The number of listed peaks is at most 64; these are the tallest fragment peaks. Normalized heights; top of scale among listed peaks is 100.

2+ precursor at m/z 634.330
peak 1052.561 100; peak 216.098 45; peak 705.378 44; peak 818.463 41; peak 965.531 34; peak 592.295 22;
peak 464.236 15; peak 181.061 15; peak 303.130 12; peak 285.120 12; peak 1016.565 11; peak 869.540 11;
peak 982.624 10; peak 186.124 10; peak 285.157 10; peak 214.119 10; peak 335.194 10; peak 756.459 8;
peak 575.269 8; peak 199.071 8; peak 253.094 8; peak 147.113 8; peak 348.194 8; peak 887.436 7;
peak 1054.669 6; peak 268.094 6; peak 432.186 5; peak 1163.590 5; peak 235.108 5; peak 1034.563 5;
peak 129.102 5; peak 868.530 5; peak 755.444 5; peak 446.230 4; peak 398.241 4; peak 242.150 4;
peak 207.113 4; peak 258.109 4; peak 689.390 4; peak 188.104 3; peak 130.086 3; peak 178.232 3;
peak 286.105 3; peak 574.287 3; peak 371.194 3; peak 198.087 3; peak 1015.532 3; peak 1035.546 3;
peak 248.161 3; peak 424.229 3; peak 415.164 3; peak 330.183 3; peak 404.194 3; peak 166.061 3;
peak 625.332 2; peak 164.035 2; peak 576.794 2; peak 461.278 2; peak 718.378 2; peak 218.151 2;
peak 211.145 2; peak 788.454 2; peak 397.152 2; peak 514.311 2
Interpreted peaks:
y1 +K 147.113
y2 +T 248.161
y3 +S 335.194
y4 +E 464.236
y5 +Q 592.295
y6 +L 705.378
y7 +L 818.463
y8 +F 965.531
y9 +S 1052.561
b2 +SQ 216.098
b3 +S 303.130
y1-H2O 129.102
y1-NH3 130.086
y4-H2O 446.230
y5-H2O 574.287
y5-NH3 575.269
y9-NH3 1035.546
y10-NH3 1163.590
b2-H2O 198.087
b2-NH3 199.071
b3-H2O 285.120
b3-NH3 286.105
b4-H2O 432.186
a2 188.104
parent-H2O 2+ 625.332
int(SF-CO) 207.113
int(SF) 235.108
int(LQ) 242.150
int(QE) 258.109
int(SFL-H2O) 330.183
int(SFL) 348.194
int(LQE) 371.194
int(SFLL) 461.278
First choice: SQSFLLQESTK
Reliability: 99%
PTMs: none
Calculated monoisotopic mass: 1266.6456 Da
Bonds covered: 9 of 10
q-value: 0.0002
Protein match: A-kinase anchor protein 1, mitochondrial (LOC113506974, A0A7E5WYR7)
Protein positions: 183-193
Species: Trichoplusia ni
Neutral mass: 1266.645 Da
Stretches of unproven order: S1-Q2

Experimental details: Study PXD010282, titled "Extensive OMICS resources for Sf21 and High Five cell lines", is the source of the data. Species in the dataset: Spodoptera frugiperda and Trichoplusia ni. Proteolytic enzyme: trypsin. These are deconvoluted peaks, so an ion of higher charge, the precursor included, can appear at its 1+ m/z.